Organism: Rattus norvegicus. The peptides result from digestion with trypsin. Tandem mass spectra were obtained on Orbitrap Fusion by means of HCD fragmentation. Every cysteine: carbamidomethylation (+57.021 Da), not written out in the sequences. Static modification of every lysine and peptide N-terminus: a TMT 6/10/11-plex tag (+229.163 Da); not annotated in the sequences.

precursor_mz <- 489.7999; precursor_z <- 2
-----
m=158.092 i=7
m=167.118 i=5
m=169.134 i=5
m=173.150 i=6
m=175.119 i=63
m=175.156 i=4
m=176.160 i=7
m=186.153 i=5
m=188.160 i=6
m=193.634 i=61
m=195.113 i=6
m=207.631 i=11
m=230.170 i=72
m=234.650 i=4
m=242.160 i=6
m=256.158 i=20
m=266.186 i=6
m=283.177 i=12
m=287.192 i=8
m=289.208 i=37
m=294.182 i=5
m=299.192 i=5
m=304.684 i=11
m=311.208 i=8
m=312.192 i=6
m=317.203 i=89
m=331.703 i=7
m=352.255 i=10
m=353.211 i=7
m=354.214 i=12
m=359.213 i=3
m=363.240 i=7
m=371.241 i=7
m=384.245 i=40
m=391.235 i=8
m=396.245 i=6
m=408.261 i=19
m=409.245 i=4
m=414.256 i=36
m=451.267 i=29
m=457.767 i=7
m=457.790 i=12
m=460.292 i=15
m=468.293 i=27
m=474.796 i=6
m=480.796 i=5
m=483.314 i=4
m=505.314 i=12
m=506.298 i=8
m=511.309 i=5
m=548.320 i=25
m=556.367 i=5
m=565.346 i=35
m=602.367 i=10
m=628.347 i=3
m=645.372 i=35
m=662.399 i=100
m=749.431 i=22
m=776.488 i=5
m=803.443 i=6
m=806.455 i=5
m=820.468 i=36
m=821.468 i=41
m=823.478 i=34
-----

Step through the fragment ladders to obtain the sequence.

Charge 2+ and m/z 489.7999 put the neutral mass of the precursor at 977.585 Da.

y series, C-terminal residue first, counted from water plus a proton (19.018):
y1 175.119: +156.101 = R
y3 371.241: +196.122 = perhaps P + V (order unknown)
y4 468.293: +97.052 = P
y5 565.346: +97.053 = P
y6 662.399: +97.053 = P
Mass difference, last y ion to MH+: 316.19 = S with the terminal +229.16

b ions, from the N-terminus, starting at a proton (1.007):
b1 317.203: +316.196 = S with the terminal +229.16
b2 414.256: +97.053 = P
b3 511.309: +97.053 = P

Putting the steps together: SPPP[196.122]R. This is not a full sequence.

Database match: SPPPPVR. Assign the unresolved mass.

196.122 Da is PV, whose residues add up to 196.121.
Total: 977.586 Da calculated, 977.585 Da from the precursor.

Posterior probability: 0.98
Assignments: 175.119 [y1 +R], 371.241 [y3 +PV], 468.293 [y4 +P], 234.650 [y4++], 565.346 [y5 +P], 283.177 [y5++], 662.399 [y6 +P], 331.703 [y6++], 317.203 [b1 +S], 414.256 [b2 +P], 511.309 [b3 +P], 158.092 [y1-NH3], 354.214 [y3-NH3], 451.267 [y4-NH3], 548.320 [y5-NH3], 645.372 [y6-NH3], 396.245 [b2-H2O], 289.208 [a1], 483.314 [a3], 480.796 [prec-H2O++], 167.118 [int PP-CO], 195.113 [int PP], 294.182 [int PPV], 391.235 [int PPPV], 230.170 [intact tag]